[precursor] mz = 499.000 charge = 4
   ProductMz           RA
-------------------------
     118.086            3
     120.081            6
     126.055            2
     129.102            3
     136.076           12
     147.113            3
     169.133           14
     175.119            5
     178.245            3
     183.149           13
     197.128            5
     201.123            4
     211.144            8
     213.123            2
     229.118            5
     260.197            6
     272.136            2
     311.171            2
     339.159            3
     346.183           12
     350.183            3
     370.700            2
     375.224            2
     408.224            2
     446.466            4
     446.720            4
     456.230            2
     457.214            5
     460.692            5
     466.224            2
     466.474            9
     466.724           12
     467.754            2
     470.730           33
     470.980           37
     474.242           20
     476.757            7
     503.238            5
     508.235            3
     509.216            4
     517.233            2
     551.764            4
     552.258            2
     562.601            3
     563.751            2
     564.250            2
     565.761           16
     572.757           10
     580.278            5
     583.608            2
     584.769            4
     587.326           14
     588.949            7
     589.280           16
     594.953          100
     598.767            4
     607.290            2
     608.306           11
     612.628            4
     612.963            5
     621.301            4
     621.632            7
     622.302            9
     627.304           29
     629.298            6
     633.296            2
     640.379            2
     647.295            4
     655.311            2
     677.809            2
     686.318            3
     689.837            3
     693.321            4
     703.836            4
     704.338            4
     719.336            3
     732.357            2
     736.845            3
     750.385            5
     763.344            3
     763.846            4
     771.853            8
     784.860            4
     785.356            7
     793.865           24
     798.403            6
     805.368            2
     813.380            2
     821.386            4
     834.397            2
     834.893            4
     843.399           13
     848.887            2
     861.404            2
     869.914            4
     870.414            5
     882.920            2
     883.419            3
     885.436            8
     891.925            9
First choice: IPPVNTNLENLYLQGNR plus a calcium ion in place of two protons (+37.947 Da), site not determined
Posterior probability: 90%
Other contenders: n/a
Fragment assignments: 470.980 [y16++++ isotope]; 470.730 [y16++++]; 793.865 [y13++]; 474.242 [y4]; 587.326 [y5]; 843.399 [y14++]; 183.149 [a2]; 136.076 [Imm-Y]; 346.183 [y3]; 572.757 [y9++]; 891.925 [y15++]; 211.144 [b2]; 785.356 [y13-NH3++]; 629.298 [y10++]; 175.119 [y1]; 457.214 [y4-NH3]; 750.385 [y6]; 446.720 [y15++++ isotope]; 834.893 [y14-NH3++]; 446.466 [y15++++]; 784.860 [y13-H2O++]; 686.318 [y11++]; 736.845 [y12++]; 883.419 [y15-NH3++]; 677.809 [y11-NH3++]; 456.230 [y4-H2O]; 408.224 [int. PPVN]; 834.397 [y14-H2O++]; 564.250 [y9-H2O++ isotope]; 272.136 [y2-NH3]; 563.751 [y9-H2O++]; 882.920 [y15-H2O++]; 311.171 [int. PVN]

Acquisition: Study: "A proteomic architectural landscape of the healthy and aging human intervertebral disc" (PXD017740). Organism: Homo sapiens. Digestion enzyme: trypsin. These are HCD spectra acquired on Orbitrap Fusion Lumos.